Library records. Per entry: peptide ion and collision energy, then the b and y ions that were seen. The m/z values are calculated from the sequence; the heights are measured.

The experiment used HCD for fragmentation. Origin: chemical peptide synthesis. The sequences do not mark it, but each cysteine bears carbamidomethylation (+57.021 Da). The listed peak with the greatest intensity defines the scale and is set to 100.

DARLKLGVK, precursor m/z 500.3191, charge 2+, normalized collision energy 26
<pre>
> 147.113	20 "y_1+"
> 246.181	3 "y_2+"
> 303.203	6 "y_3+"
> 343.172	2 "b_3+"
> 377.732	1 "b_7++"
> 407.287	1 "y_7++"
> 416.287	4 "y_4+"
> 427.266	15 "b_8++"
> 442.806	100 "y_8++"
> 456.257	2 "b_4+"
> 584.352	6 "b_5+"
> 657.466	1 "y_6+"
> 697.436	5 "b_6+"
> 754.457	3 "b_7+"
> 853.525	21 "b_8+"
</pre>

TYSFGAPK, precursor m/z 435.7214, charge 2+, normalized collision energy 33
<pre>
> 147.113	8 "y_1+"
> 244.166	100 "y_2+"
> 265.118	11 "b_2+"
> 315.203	6 "y_3+"
> 352.150	2 "b_3+"
> 372.224	15 "y_4+"
> 519.293	10 "y_5+"
> 606.325	58 "y_6+"
> 769.388	6 "y_7+"
</pre>

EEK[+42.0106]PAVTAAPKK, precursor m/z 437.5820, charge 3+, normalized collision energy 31
<pre>
> 147.113	16 "y_1+"
> 222.152	2 "y_4++"
> 257.671	2 "y_5++"
> 275.208	14 "y_2+"
> 299.148	2 "b_5++"
> 308.195	16 "y_6++"
> 372.261	100 "y_3+"
> 429.198	33 "b_3+"
> 441.774	29 "y_9++"
> 443.298	45 "y_4+"
> 514.335	52 "y_5+"
> 526.251	7 "b_4+"
> 526.827	8 "y_10++"
> 597.288	18 "b_5+"
> 615.382	92 "y_6+"
> 696.356	7 "b_6+"
> 714.451	23 "y_7+"
> 785.488	10 "y_8+"
> 882.541	8 "y_9+"
</pre>

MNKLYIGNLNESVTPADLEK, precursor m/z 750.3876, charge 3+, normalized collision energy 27
<pre>
> 147.113	12 "y_1+"
> 336.682	9 "y_6++"
> 374.186	12 "b_3+"
> 387.206	13 "y_7++"
> 467.744	15 "b_8++"
> 487.270	10 "b_4+"
> 524.286	13 "b_9++"
> 645.829	12 "b_11++"
> 650.333	11 "b_5+"
> 672.356	92 "y_6+"
> 763.417	26 "b_6+"
> 773.404	100 "y_7+"
> 820.439	10 "b_7+"
> 872.472	45 "y_8+"
> 873.448	18 "b_16++"
> 934.482	43 "b_8+"
> 959.504	79 "y_9+"
> 1047.566	22 "b_9+"
> 1088.547	30 "y_10+"
> 1161.609	8 "b_10+"
> 1202.590	23 "y_11+"
</pre>